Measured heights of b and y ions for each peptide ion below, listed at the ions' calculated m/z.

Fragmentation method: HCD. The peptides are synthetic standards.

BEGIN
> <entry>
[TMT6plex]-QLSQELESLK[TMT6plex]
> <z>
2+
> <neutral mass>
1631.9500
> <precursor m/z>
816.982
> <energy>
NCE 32
mz,rel. int.,label
358.229,100,b_1
376.276,74,y_1
471.313,61,b_2
489.360,23,y_2
558.345,32,b_3
576.392,67,y_3
686.403,32,b_4
705.434,34,y_4
815.446,57,b_5
818.518,39,y_5
928.530,30,b_6
947.561,29,y_6
1057.573,49,b_7
1075.620,19,y_7
1144.605,28,b_8
1162.652,57,y_8
1257.689,17,b_9
1275.736,55,y_9
END

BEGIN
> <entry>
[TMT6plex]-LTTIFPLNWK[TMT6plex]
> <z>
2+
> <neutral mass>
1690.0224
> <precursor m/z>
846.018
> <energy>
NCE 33
mz,rel. int.,label
343.254,47,b_1
376.276,32,y_1
444.302,26,b_2
545.350,56,b_3
562.355,26,y_2
658.434,63,b_4
676.398,26,y_3
789.482,9,y_4
805.502,81,b_5
886.535,100,y_5
1015.639,9,b_7
1033.603,65,y_6
1129.682,10,b_8
1146.687,19,y_7
1247.735,13,y_8
1315.761,7,b_9
1348.783,19,y_9
END

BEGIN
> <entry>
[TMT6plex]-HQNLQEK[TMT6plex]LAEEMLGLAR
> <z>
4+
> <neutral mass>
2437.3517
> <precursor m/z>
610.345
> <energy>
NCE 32
mz,rel. int.,label
175.119,23,y_1
184.118,3,b_1++
246.156,6,y_2
248.147,23,b_2++
305.169,100,b_3++
330.697,3,y_6++
359.240,4,y_3
361.711,34,b_4++
367.229,35,b_1
416.262,68,y_4
425.740,19,b_5++
446.263,49,b_7+++
483.957,16,b_8+++
490.262,11,b_6++
495.288,16,b_2
507.637,5,b_9+++
529.346,43,y_5
550.651,11,b_10+++
593.665,5,b_11+++
609.331,30,b_3
660.386,31,y_6
668.891,22,b_7++
722.415,16,b_4
725.433,12,b_8++
730.429,26,y_11++
760.951,10,b_9++
789.429,28,y_7
794.950,36,y_12++
825.472,14,b_10++
850.473,24,b_5
858.979,42,y_13++
889.994,26,b_11++
915.521,11,y_14++
918.471,31,y_8
955.514,9,b_12++
972.543,4,y_15++
989.508,21,y_9
1102.593,10,y_10
END

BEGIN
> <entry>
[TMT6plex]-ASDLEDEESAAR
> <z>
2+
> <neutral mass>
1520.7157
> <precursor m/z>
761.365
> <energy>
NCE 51
mz,rel. int.,label
175.119,62,y_1
246.156,8,y_2
301.207,20,b_1
317.193,7,y_3
388.239,11,b_2
404.225,19,y_4
503.266,100,b_3
533.268,8,y_5
616.350,25,b_4
662.310,13,y_6
745.393,13,b_5
777.337,3,y_7
860.420,28,b_6
989.462,4,b_7
1019.464,3,y_9
END

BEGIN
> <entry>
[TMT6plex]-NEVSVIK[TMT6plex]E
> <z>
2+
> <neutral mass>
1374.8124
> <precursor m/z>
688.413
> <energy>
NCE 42
mz,rel. int.,label
344.213,39,b_1
473.256,100,b_2
505.318,44,y_2
572.324,50,b_3
614.887,6,b_7++
618.402,35,y_3
659.356,90,b_4
717.471,13,y_4
758.425,49,b_5
804.503,30,y_5
871.509,31,b_6
903.571,13,y_6
1032.614,5,y_7
END

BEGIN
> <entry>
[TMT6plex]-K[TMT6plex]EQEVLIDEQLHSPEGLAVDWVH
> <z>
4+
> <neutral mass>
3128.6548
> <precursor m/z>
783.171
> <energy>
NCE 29
mz,rel. int.,label
156.077,100,y_1
255.145,14,y_2
441.224,7,y_3
536.824,7,b_5++
593.366,14,b_6++
641.031,36,b_12+++
649.908,14,b_7++
670.042,71,b_13+++
673.828,7,y_12++
707.421,21,b_8++
745.407,7,b_15+++
764.414,14,b_16+++
771.943,14,b_9++
802.109,14,b_17+++
825.788,21,b_18+++
835.972,36,b_10++
858.811,7,b_19+++
892.514,43,b_11++
897.153,64,b_20+++
992.202,7,b_22+++
1004.559,7,b_13++
1122.558,29,y_10
1209.590,7,y_11
1345.226,7,b_20++
END

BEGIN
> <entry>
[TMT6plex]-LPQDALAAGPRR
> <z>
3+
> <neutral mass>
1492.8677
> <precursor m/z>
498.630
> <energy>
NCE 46
mz,rel. int.,label
175.119,50,y_1
214.640,1,y_3++
243.151,4,y_4++
278.669,3,y_5++
314.188,6,y_6++
343.254,100,b_1
370.730,3,y_7++
406.248,14,y_8++
428.273,2,y_3
440.307,5,b_2
463.762,1,y_9++
485.294,5,y_4
527.791,2,y_10++
556.331,8,y_5
568.366,14,b_3
576.318,10,y_11++
627.369,11,y_6
683.393,73,b_4
740.453,2,y_7
754.430,21,b_5
811.490,4,y_8
867.514,3,b_6
926.517,3,y_9
938.551,1,b_7
1054.575,2,y_10
END

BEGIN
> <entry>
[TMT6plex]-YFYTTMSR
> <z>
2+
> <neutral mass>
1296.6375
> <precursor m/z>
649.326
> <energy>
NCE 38
mz,rel. int.,label
175.119,100,y_1
262.151,18,y_2
393.191,7,y_3
393.234,75,b_1
494.239,12,y_4
540.302,64,b_2
595.287,18,y_5
703.365,39,b_3
758.350,25,y_6
804.413,33,b_4
1036.501,7,b_6
1123.533,26,b_7
END

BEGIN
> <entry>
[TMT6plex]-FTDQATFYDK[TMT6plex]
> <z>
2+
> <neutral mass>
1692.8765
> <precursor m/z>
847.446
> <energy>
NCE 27
mz,rel. int.,label
376.276,100,y_1
377.239,23,b_1
478.286,12,b_2
491.303,14,y_2
593.313,77,b_3
654.366,19,y_3
721.372,12,b_4
792.409,19,b_5
801.434,17,y_4
893.457,13,b_6
902.482,20,y_5
973.519,10,y_6
1040.525,9,b_7
1101.578,38,y_7
1203.588,6,b_8
1216.605,8,y_8
1317.652,19,y_9
1318.615,45,b_9
END

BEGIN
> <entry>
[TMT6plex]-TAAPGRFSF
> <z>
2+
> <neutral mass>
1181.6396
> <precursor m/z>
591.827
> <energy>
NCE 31
mz,rel. int.,label
166.086,12,y_1
253.118,26,y_2
331.218,30,b_1
392.237,62,b_6++
400.187,5,y_3
402.255,28,b_2
465.772,12,b_7++
473.292,100,b_3
509.288,36,b_8++
556.288,2,y_4
613.309,3,y_5
627.366,13,b_5
710.362,41,y_6
781.399,25,y_7
852.436,49,y_8
END

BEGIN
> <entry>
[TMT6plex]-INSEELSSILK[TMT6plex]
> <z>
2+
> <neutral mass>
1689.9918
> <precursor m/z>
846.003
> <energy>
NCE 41
mz,rel. int.,label
343.254,48,b_1
376.276,100,y_1
457.297,28,b_2
489.360,43,y_2
544.329,15,b_3
602.444,12,y_3
673.372,26,b_4
689.476,13,y_4
776.508,19,y_5
802.414,56,b_5
889.592,11,y_6
915.498,20,b_6
1002.531,12,b_7
1018.635,4,y_7
1089.562,11,b_8
1147.677,4,y_8
END

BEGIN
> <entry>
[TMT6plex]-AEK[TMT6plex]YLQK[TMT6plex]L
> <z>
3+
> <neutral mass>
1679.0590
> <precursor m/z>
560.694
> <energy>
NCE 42
mz,rel. int.,label
132.102,11,y_1
301.207,100,b_1
394.258,47,b_3++
430.250,63,b_2
475.789,51,b_4++
489.360,72,y_2
532.331,55,b_5++
596.361,66,b_6++
617.418,69,y_3
625.915,34,y_6++
690.437,26,y_7++
730.502,47,y_4
787.508,19,b_3
893.566,36,y_5
950.571,16,b_4
1063.655,7,b_5
1191.714,11,b_6
END